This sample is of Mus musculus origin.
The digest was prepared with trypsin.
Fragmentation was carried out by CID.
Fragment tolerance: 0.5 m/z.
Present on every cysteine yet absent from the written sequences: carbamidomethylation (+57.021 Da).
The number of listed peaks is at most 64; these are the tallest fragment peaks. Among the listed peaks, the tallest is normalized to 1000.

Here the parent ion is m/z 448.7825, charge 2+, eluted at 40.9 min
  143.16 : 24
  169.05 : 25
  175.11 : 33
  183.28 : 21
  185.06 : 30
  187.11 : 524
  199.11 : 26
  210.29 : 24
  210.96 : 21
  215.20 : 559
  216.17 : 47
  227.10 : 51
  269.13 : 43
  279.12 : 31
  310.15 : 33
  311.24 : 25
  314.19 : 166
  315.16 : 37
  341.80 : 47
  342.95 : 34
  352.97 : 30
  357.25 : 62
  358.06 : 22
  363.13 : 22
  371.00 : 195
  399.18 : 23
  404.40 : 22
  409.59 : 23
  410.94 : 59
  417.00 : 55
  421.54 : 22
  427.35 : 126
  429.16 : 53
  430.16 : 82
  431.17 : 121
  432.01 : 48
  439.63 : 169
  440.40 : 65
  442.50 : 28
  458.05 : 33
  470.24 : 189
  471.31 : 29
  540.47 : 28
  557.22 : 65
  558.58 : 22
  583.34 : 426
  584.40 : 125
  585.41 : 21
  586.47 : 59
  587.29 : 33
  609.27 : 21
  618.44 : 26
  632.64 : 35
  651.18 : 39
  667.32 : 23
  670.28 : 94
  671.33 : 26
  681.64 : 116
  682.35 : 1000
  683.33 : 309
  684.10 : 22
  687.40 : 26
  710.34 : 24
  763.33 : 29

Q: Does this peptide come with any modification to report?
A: Yes. To be listed: oxidation on M6 and a heavy SILAC label on K8.

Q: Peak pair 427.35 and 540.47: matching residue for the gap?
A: The match is leucine or isoleucine (L/I): gap 113.12, residue mass 113.08.

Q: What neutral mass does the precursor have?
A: 895.550 Da. Working: subtract the proton mass 1.00728 from the m/z, then multiply by 2.

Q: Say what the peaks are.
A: 187.11: a2, 215.20: b2, 314.19: b3, 357.25: y3, 427.35: b4, 439.63: precursor-18^2+, 470.24: y4, 471.31: y4 13C, 540.47: b5, 583.34: y5, 584.40: y5 13C, 682.35: y6, 683.33: y6 13C, 687.40: b6

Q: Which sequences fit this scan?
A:
1. TLVLLM(ox)GK(+6) [confident]

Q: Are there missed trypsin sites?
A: Missed sites: 0.

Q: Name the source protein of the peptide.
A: Profilin-1 (Pfn1, P62962), residues 109 to 116.